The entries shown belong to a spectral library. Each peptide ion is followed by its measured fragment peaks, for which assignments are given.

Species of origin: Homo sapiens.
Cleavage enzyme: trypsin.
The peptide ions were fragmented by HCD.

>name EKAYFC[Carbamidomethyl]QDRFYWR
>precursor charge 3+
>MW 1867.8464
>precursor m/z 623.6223
m/z          intensità    assegnazione
--------------------------------------
806.359      100          y11^2+
770.846      59           y10^2+
129.102      56
689.307      39           y9^2+
136.076      24           imm Y
615.778      23           y8^2+
240.134      22           b2-H2O
414.219      20           y5^2+
175.119      19           y1
345.223      14
187.144      9
818.449      8
216.098      8
189.102      8
311.172      8            b3-H2O
681.867      8
575.278      8
827.457      7
712.404      7
656.364      6
177.102      6
329.186      6            b3
599.328      6
671.327      6            y4
293.160      6
524.254      6            y3
763.432      5
710.375      5
526.240      5
797.865      5
222.124      5
829.437      5
655.871      5
598.820      5
1198.660     5
223.107      4
580.937      4
215.138      4
611.518      4
354.179      4
228.172      4
157.134      4
354.138      4
173.129      4
155.118      4
284.711      4
297.334      4
365.107      4
378.888      3
159.091      3            imm W
130.065      3
168.847      3
215.115      3
169.097      3
128.676      2
Match confidence: 99%

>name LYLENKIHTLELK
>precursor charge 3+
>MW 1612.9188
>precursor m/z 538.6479
m/z          intensità    assegnazione
--------------------------------------
249.160      100          a2
136.076      97           imm Y
669.395      41           y11^2+
129.103      37           y1-H2O
260.197      35           y2
740.432      33           y6
277.155      31           b2
147.113      25           y1
853.515      20           y7
750.925      19           y12^2+
603.373      17           y5
130.087      16           y1-NH3
215.139      16           int(TL)
548.332      14           y9^2+
120.081      13
604.348      13           b10-H2O^2+
612.850      12           y10^2+
603.849      12           y10-H2O^2+
1078.590     11
243.135      10           int(LE)
301.061      10
594.327      9
722.419      9            y6-H2O
299.062      8
660.880      8            y11-NH3^2+
660.386      7            y11-H2O^2+
598.358      7
175.119      7
682.427      7
110.072      7            imm H
836.460      6
226.119      6
389.240      6            y3
371.231      6            y3-H2O
1095.642     6            y9
707.420      6
949.536      6
337.151      5
485.272      5            int(LENK)
481.240      5            int(HTLE)
1224.686     5            y10
242.186      5            y2-H2O
742.427      5
502.325      5            y4
767.390      5
981.608      5            y8
357.177      5            int(LEN)
835.496      4            y7-H2O
143.118      4
1060.587     4
352.198      4            int(IHT)
283.145      4
531.299      4
622.335      4
573.337      4
417.037      4
580.347      4
1225.705     4            b10
354.220      4
576.319      4
848.467      4
251.151      4            int(IH)
678.375      4
735.417      4
Match confidence: 99%